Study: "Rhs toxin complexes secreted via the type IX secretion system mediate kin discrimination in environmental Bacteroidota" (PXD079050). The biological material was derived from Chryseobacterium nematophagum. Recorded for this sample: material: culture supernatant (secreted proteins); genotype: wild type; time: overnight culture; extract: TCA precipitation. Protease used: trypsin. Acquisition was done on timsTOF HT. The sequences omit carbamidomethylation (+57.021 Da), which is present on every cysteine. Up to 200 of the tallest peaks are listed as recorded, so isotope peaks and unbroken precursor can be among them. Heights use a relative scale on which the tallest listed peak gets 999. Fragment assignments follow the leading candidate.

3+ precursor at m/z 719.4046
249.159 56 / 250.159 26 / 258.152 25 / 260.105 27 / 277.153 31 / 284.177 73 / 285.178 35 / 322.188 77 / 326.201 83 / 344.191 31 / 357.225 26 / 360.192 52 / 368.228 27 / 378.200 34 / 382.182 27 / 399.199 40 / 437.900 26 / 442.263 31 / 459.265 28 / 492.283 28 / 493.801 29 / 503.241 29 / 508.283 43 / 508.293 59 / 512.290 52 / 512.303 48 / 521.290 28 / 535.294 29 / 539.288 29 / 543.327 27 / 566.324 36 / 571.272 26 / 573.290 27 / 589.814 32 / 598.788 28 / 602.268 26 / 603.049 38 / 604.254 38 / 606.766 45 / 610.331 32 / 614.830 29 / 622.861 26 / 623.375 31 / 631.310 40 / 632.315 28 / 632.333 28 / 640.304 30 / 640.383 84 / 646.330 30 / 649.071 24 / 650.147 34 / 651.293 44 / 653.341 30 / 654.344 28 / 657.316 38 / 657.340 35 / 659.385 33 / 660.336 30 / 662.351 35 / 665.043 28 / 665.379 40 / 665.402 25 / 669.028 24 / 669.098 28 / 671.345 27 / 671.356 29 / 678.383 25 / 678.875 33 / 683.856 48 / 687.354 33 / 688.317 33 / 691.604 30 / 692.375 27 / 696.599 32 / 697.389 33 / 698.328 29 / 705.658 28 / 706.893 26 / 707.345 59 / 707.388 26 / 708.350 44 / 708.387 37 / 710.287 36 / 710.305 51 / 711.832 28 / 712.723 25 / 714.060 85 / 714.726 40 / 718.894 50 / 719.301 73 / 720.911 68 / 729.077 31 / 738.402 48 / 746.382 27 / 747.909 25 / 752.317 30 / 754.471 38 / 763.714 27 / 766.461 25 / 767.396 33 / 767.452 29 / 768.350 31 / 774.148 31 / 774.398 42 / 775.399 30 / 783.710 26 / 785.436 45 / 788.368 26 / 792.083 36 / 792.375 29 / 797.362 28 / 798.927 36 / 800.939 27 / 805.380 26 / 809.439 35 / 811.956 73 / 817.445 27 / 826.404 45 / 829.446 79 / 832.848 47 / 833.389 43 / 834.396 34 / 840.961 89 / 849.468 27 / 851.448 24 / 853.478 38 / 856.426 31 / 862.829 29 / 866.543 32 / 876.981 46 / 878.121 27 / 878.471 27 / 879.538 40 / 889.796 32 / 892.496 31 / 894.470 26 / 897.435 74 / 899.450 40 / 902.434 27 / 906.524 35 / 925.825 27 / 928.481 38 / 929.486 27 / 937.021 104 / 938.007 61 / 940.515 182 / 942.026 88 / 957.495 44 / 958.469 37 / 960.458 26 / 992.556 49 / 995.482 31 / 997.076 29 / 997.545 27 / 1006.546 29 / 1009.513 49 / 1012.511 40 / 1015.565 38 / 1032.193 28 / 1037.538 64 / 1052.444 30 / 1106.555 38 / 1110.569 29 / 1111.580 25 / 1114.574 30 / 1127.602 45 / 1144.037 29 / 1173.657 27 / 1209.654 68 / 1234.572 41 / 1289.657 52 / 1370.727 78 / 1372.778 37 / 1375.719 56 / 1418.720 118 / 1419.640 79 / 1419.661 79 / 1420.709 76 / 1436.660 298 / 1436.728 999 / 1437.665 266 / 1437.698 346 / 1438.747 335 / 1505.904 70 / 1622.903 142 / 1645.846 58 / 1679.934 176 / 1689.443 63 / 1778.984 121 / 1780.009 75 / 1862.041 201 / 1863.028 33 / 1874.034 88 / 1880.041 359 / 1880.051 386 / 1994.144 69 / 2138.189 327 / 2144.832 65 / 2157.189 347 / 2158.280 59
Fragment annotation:
284.177 y2 +HK
399.199 y3 +D
512.290 y4 +I
640.383 y5 +K
866.543 y7 +LL
1173.657 y10 +GSY
622.861 y11^2 +A
1372.778 y12 +Q
1622.903 y14 +HL
811.956 y14^2
1679.934 y15 +G
1778.984 y16 +V
1880.041 y17 +T
940.515 y17^2
997.076 y18^2 +I
277.153 b2 +YI
378.200 b3 +T
671.356 b6 +VGH
1127.602 b11
937.021 b17^2
368.228 y6-H2O^2
678.383 y12-NH3^2
1862.041 y17-H2O
360.192 b3-H2O
459.265 b4-H2O
653.341 b6-H2O
894.470 b8-H2O
1110.569 b11-NH3
249.159 a2
1111.580 b11-NH3+i
Leading candidate: YITVGHLQAGSYLLKIDHK, very strong
Monoisotopic mass: 2155.1790 Da | Matched intensity: 18% | Backbone bonds with an ion: 15 of 18 | Protein match: T9SS C-terminal target domain-containing protein (D1632_14110, A0A3M7L9R1) | Residues: 599-617 | Taxon: Chryseobacterium nematophagum | Precursor neutral mass: 2155.192 Da